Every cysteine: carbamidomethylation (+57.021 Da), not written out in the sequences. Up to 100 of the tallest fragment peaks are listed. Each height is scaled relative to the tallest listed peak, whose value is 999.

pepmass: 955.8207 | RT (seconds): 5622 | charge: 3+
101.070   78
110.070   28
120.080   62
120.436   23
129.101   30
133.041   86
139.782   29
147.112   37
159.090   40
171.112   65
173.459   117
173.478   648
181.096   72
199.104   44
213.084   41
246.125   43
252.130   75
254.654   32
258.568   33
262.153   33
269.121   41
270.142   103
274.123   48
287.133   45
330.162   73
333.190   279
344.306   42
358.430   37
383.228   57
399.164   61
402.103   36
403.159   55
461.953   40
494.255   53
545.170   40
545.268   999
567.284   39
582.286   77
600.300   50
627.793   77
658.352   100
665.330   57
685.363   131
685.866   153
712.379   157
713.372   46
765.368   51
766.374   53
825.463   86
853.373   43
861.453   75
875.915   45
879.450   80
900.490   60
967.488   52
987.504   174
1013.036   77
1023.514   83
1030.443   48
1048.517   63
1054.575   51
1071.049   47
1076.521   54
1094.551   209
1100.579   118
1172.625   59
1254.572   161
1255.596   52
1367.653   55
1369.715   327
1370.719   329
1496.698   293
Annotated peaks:
  147.112 y1 +K
  333.190 y2 +W
  545.268 y4 +PD
  658.352 y5 +I
  900.490 y7 +EL
  987.504 y8 +S
  494.255 y8++
  1100.579 y9 +L
  1369.715 y12 +PTA
  685.363 y12++
  287.133 b3 +ASQ
  665.330 b7
  766.374 b8 +T
  879.450 b9 +L
  1023.514 b11 +SG
  1094.551 b12 +A
  1254.572 b13 +C
  627.793 b13++
  1367.653 b14 +L
  1496.698 b15 +E
  129.101 y1-H2O
  269.121 b3-H2O
  861.453 b9-H2O
  1076.521 b12-H2O
  171.112 int(IG)
  181.096 int(PT-H2O)
  199.104 int(PT)
  213.084 int(PD)
  252.130 int(PTA-H2O)
  270.142 int(PTA)
  330.162 int(LSE)
  383.228 int(PTAL)
  399.164 int(PDW)
  403.159 int(CLE)
  101.070 imm(Q)
  110.070 imm(H)
  133.041 imm(C(cam))
  159.090 imm(W)
  685.866 y12++ isotope
  1370.719 y12 isotope
Possible peptides:
- ASQIGAHTLSGACLEPTALSELIPDWK (0.99)
Modifications: only the fixed ones
Elemental formula: C126H201N33O41S
Monoisotopic mass: 2864.4378 Da
Precursor error: +0.8 ppm
Bonds covered: 16 of 26
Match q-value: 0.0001
Residues whose order the peaks leave open: A1-Q3, I4-H7, S10-G11, P16-A18, E21-L22, P24-D25

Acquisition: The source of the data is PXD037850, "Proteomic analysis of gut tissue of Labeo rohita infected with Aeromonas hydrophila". The sample material stems from Labeo rohita. The sample: material: intestine tissue; treatment: vehicle (PBS injection); time: 48 hours post infection. The digesting enzyme was trypsin. The peptide ions were fragmented by HCD; the mass spectrometer was Orbitrap Fusion.